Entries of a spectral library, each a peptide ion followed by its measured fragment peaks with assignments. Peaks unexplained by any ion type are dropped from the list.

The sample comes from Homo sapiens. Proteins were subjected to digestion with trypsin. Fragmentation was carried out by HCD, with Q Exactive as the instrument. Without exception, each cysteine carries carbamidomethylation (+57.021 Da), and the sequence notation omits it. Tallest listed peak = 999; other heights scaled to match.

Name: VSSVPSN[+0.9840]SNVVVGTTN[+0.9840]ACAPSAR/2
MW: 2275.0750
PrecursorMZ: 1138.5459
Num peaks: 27
159.113 57 a2
175.119 127 y1
187.108 135 b2
256.129 628 b3-H2O
274.139 141 b3
300.116 43 int PSN[+0.9840]
355.196 209 b4-H2O
387.151 132 int PSN[+0.9840]S
430.242 381 y4
501.278 168 y5
600.262 298 int PSN[+0.9840]SNV
661.308 102 y6
732.345 380 y7
943.441 153 y19-H2O^2+
948.427 173 y9
952.445 891 y19^2+
1049.467 112 y10
1106.491 999 y11
1205.558 834 y12
1304.630 635 y13
1403.696 113 y14
1517.735 170 y15
1604.770 229 y16
1719.803 167 y17
1806.835 74 y18
1886.863 86 y19-NH3
1903.888 681 y19
Conf.: 0.99